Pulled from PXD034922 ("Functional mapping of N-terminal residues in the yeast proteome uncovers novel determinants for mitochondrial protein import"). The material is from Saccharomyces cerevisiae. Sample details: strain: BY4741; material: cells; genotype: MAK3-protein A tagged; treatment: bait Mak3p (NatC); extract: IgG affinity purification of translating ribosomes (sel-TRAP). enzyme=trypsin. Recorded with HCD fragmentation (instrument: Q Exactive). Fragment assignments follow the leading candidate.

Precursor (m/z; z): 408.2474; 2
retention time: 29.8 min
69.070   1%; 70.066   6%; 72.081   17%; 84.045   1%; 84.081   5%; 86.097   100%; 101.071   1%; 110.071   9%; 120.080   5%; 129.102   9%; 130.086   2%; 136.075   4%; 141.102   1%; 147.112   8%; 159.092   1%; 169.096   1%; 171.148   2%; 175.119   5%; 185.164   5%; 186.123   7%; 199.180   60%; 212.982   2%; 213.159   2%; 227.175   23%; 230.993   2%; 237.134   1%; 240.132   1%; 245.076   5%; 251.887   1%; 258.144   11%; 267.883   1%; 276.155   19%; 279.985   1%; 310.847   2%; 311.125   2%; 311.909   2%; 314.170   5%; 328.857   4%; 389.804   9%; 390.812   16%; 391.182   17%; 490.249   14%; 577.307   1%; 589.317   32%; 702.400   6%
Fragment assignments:
y1	147.112
y2	276.155
y3	391.182
y4	490.249
y5	589.317
y6	702.400
b2	227.175
y1-18	129.102
y1-17	130.086
y2-18	258.144
a2	199.180
int(LV-28)	185.164
int(LV)	213.159
int(DE)	245.076
int(VVD)	314.170
V immonium	72.081
E-18 immonium	84.045
K-17 immonium	84.081
L/I immonium	86.097
Candidate: LLVVDEK (0.95)
Mass error: +0.3 ppm | Intensity explained: 79% | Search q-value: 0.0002 | Precursor neutral mass: 814.480 Da | Order not fixed by the main ion series: none